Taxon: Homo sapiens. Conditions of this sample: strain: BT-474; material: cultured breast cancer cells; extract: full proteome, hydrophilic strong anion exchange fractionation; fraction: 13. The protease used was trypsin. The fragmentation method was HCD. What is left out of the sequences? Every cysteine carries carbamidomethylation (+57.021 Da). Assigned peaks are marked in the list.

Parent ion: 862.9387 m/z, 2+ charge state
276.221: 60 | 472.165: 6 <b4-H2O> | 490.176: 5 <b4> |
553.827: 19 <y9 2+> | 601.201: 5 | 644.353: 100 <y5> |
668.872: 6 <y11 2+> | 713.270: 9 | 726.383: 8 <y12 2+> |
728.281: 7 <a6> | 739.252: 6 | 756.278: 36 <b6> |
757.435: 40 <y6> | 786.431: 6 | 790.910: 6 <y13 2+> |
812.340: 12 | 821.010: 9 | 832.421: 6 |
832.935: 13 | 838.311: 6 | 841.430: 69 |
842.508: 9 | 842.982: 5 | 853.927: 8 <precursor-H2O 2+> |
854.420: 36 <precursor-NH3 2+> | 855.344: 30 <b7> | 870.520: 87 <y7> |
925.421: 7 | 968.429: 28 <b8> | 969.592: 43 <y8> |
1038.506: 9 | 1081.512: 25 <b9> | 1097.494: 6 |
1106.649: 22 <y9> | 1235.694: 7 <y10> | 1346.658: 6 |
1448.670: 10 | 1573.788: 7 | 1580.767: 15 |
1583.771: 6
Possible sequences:
- (+43.01)-TEDTEHVIIPVCLR | confident
Modifications: carbamylation on the N-terminus; Molecular formula: C73H121N21O25S; Precursor error: +3.8 ppm; Share of listed intensity explained: 65%; Source protein: Ubiquitin carboxyl-terminal hydrolase 15 (USP15, Q9Y4E8); Organism: Homo sapiens